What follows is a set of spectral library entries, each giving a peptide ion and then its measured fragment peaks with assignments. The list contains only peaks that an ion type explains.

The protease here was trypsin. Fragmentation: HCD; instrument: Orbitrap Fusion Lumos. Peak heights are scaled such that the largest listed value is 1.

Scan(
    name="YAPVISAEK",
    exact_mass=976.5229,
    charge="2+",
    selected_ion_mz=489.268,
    ions={814.464: (0.051, "y8"), 743.427: (0.623, "y7"), 725.417: (0.017, "y7-H2O"), 646.375: (0.204, "y6"), 597.322: (0.056, "internal PVISAE"), 547.307: (0.483, "y5"), 529.299: (0.013, "y5-H2O"), 468.280: (0.026, "internal PVISA"), 434.223: (0.158, "y4"), 407.736: (0.019, "y8++"), 401.202: (0.025, "internal ISAE"), 397.244: (0.021, "internal PVIS"), 372.218: (1.000, "y7++"), 347.192: (0.043, "y3"), 310.212: (0.046, "internal PVI"), 276.155: (0.022, "y2"), 258.144: (0.021, "y2-H2O"), 235.107: (0.141, "b2"), 207.112: (0.471, "a2"), 197.128: (0.182, "internal PV"), 169.133: (0.278, "internal PV-CO"), 147.112: (0.061, "y1"), 136.075: (0.379, "immonium Y"), 130.086: (0.028, "y1-NH3"), 129.102: (0.050, "y1-H2O")}
)
Posterior probability: 99%

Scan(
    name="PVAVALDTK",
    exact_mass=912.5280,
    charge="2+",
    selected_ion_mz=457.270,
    ions={816.479: (0.263, "y8"), 717.411: (0.871, "y7"), 699.401: (0.054, "y7-H2O"), 666.380: (0.046, "b7"), 646.375: (0.178, "y6"), 547.307: (0.226, "y5"), 476.274: (0.047, "y4"), 438.270: (0.053, "b5"), 367.233: (0.070, "b4"), 363.187: (0.123, "y3"), 355.233: (0.035, "internal AVAL"), 345.176: (0.026, "y3-H2O"), 339.238: (0.059, "a4"), 300.155: (0.071, "internal ALD"), 268.165: (0.259, "b3"), 248.160: (0.437, "y2"), 242.149: (0.106, "internal AVA"), 230.149: (0.059, "y2-H2O"), 197.128: (0.385, "b2"), 185.128: (0.024, "internal AL"), 171.112: (0.065, "internal VA"), 169.133: (1.000, "a2"), 157.133: (0.023, "internal AL-CO"), 147.112: (0.152, "y1"), 143.118: (0.053, "internal VA-CO"), 130.086: (0.075, "y1-NH3"), 129.102: (0.113, "y1-H2O")}
)
Posterior probability: 99%